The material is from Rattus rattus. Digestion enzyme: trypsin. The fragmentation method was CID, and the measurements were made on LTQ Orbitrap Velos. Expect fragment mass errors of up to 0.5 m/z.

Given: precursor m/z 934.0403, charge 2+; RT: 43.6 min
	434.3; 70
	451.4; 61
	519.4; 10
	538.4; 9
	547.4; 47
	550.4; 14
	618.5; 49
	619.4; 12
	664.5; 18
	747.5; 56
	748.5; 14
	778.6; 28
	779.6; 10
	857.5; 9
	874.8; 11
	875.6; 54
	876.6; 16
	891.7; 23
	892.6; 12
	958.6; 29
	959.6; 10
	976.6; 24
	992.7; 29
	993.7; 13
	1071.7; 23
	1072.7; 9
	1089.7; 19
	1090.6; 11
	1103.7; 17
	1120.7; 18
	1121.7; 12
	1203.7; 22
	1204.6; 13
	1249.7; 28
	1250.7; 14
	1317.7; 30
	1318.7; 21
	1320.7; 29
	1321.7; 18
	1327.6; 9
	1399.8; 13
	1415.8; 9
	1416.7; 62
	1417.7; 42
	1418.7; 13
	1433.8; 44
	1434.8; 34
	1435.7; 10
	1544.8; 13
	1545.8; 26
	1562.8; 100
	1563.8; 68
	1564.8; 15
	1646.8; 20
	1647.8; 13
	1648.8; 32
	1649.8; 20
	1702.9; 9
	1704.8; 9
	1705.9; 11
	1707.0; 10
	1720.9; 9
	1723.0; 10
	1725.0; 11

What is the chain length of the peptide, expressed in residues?
Peptide length = 11 residues.

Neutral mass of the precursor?
1866.066 Da, found by subtracting 1.00728 from the m/z and multiplying the difference by 2.

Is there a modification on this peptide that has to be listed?
Yes. Modification entry: an iTRAQ 8-plex tag on the N-terminus and an iTRAQ 8-plex tag on K11.

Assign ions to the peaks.
451.4 -> y1, 550.4 -> y2, 664.5 -> y3, 778.6 -> y4, 891.7 -> y5, 992.7 -> y6, 1120.7 -> y7, 1249.7 -> y8, 1320.7 -> y9, 1433.8 -> y10, 434.3 -> b1, 547.4 -> b2, 618.5 -> b3, 747.5 -> b4, 875.6 -> b5, 976.6 -> b6, 1089.7 -> b7, 1203.7 -> b8, 1317.7 -> b9, 1416.7 -> b10, 1103.7 -> y7-NH3, 857.5 -> b5-H2O, 958.6 -> b6-H2O, 1071.7 -> b7-H2O, 1399.8 -> b10-NH3, 519.4 -> a2, 619.4 -> b3 isotope, 748.5 -> b4 isotope, 779.6 -> y4 isotope, 876.6 -> b5 isotope, 892.6 -> y5 isotope, 959.6 -> b6-H2O isotope, 993.7 -> y6 isotope, 1090.6 -> b7 isotope, 1121.7 -> y7 isotope, 1204.6 -> b8 isotope, 1250.7 -> y8 isotope, 1318.7 -> b9 isotope, 1321.7 -> y9 isotope, 1417.7 -> b10 isotope, 1434.8 -> y10 isotope

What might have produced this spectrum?
(itraq8)-ELAEQTLNNVK(itraq8) [99%]

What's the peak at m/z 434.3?
m/z 434.3 is assigned as b1, that is, the first residue (E), charge 1+.

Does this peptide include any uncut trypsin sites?
Missed cleavages: none.

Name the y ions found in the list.
y1, y2, y3, y4, y5, y6, y7, y8, y9 and y10.

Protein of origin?
ATP-dependent RNA helicase DDX1 (Ddx1, Q641Y8, Rattus norvegicus), residues 297 to 307.